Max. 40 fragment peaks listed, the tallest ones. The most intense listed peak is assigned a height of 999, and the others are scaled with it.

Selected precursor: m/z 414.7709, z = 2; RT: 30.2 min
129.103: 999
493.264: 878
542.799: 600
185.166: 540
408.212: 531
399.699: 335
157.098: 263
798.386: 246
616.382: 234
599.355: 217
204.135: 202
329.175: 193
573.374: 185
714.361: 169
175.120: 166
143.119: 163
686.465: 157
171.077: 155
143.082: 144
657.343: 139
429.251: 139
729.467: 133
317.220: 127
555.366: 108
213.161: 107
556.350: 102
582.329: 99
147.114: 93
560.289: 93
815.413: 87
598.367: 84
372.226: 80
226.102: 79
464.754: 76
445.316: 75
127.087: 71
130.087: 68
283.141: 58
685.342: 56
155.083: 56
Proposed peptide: VLQK(carb)LGK
Confidence in the match: about even, 45%
Also possible: (carb)-VLQKLGK (less likely, 25%)
Precursor neutral mass: 827.527 Da
Matched peaks for the first candidate: 129.10 y1-H2O | 130.09 y1-NH3 | 147.11 y1 | 185.17 a2 | 204.14 y2 | 213.16 b2 | 317.22 y3 | 599.36 y5-NH3 | 616.38 y5 | 729.47 y6

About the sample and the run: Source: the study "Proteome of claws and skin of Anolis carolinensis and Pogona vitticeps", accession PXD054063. Species in the dataset: Anolis carolinensis and Pogona vitticeps. The sample was digested using trypsin. MS instrument: Orbitrap Exploris 480 | fragmentation: HCD.